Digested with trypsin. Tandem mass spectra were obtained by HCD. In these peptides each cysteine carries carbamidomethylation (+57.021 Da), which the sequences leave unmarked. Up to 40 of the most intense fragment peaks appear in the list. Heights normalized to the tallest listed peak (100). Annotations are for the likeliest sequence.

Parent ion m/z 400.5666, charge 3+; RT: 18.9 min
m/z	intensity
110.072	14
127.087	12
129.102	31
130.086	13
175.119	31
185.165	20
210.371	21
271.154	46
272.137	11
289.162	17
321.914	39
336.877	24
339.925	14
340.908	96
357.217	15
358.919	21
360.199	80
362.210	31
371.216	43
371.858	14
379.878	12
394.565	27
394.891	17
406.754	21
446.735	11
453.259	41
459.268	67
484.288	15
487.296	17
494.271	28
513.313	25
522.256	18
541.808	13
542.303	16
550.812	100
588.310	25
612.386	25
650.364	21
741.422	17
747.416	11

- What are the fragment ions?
  550.812 [y9²⁺]; 360.199 [y3]; 459.268 [y4]; 271.154 [y2-H2O]; 371.216 [b6²⁺]; 362.210 [b6-H2O²⁺]; 175.119 [y1]; 494.271 [y8²⁺]; 394.565 [precursor-H2O³⁺]; 513.313 [int(LRDK)]; 612.386 [b5]; 588.310 [y5]; 185.165 [a2]; 289.162 [y2]; 394.891 [precursor-NH3³⁺]; 741.422 [b6]; 542.303 [y9-NH3²⁺]; 484.288 [b4]; 541.808 [y9-H2O²⁺]; 272.137 [y2-NH3]

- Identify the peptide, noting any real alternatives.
  VLRDKEVANR
How sure: 0.99

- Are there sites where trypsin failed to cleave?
  Missed sites: 2, after R3 and K5.

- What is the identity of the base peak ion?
  The ion y9²⁺ gives the peak at m/z 550.812; it corresponds to the last 9 residues (LRDKEVANR), charge 2+.